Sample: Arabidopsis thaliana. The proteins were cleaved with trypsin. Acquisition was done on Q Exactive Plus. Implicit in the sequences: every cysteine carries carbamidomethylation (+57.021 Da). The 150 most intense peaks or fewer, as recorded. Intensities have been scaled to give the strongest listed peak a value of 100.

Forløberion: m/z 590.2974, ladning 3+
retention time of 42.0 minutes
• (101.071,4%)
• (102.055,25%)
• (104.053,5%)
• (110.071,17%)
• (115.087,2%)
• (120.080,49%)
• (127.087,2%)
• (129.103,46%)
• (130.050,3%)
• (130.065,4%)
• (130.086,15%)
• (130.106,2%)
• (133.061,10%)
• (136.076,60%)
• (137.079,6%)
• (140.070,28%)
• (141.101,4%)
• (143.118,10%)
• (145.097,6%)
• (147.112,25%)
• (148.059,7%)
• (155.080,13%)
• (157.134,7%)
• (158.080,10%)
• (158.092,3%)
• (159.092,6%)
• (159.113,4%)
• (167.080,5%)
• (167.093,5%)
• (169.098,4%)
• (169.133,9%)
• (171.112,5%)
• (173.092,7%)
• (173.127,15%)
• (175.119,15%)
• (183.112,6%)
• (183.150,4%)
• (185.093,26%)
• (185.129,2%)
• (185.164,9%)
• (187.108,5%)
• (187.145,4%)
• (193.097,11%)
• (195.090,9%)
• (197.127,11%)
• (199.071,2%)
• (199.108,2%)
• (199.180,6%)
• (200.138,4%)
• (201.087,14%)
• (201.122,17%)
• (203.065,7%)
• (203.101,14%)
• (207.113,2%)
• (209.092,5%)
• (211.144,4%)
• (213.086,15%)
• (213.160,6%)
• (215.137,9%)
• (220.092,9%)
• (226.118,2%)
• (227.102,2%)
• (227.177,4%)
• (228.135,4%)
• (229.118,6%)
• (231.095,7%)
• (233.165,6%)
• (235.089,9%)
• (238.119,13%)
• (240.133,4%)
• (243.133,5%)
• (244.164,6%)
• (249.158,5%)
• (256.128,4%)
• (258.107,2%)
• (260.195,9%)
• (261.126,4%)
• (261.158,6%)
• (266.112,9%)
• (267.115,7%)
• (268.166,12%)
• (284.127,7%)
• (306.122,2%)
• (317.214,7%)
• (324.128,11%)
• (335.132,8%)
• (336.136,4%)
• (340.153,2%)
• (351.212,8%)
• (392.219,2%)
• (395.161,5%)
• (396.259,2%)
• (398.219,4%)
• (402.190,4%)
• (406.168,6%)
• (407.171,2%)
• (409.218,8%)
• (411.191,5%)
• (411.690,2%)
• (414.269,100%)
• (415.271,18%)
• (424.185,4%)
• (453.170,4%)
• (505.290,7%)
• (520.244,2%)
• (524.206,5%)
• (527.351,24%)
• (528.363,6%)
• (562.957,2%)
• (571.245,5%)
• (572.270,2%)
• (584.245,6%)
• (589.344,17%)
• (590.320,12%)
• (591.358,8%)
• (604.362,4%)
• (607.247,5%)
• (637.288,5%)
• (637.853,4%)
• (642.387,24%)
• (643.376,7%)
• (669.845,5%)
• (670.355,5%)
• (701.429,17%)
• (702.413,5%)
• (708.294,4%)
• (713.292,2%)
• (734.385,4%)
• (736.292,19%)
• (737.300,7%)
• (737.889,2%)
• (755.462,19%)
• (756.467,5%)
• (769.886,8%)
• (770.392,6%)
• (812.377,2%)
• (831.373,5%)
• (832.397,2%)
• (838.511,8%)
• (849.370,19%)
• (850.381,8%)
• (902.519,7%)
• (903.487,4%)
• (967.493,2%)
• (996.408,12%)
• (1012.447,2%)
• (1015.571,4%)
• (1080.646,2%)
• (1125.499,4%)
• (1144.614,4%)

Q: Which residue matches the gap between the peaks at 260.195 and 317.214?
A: For a gap of 57.019, the match is glycine (G), with residue mass 57.021.

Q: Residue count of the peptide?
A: A total of 16 residues.

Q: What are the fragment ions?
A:
| m/z | ion |
|---|---|
| 414.269 | y4 |
| 129.103 | y1-18 |
| 102.055 | a1 |
| 147.112 | y1 |
| 527.351 | y5 |
| 642.387 | y6 |
| 849.370 | b8-18 |
| 755.462 | y7 |
| 736.292 | b7-18 |
| 415.271 | y4 M+1 |
| 110.071 | imm(H) |
| 130.086 | y1-17 |
| 213.086 | b2-18 |
| 203.101 | a2 |
| 996.408 | b9-18 |
| 268.166 | internal-IPG |
| 324.128 | internal-EGH |
| 260.195 | y2 |
| 850.381 | b8-18 M+1 |
| 769.886 | y14(2+) |
| 284.127 | b3-18 |
| 317.214 | y3 |
| 902.519 | y8 |
| 231.095 | b2 |
| 737.300 | b7-18 M+1 |
| 770.392 | y14(2+) M+1 |
| 607.247 | b6-18 |
| 669.845 | y12(2+) |
| 756.467 | y7 M+1 |
| 104.053 | imm(M) |
| 1015.571 | y9 |
| 1144.614 | y10 |
| 734.385 | y13(2+) |
| 159.113 | y3(2+) |
| 453.170 | internal-EGHE |
| 637.853 | y12-64(2+) |
| 737.889 | y14-64(2+) |
| 396.259 | y4-18 |
| 258.107 | internal-AEG |

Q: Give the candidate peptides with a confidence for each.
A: ETAEGHEIM(ox)LDIPGLK
Chance of being right: 0.99
Other contenders: nothing close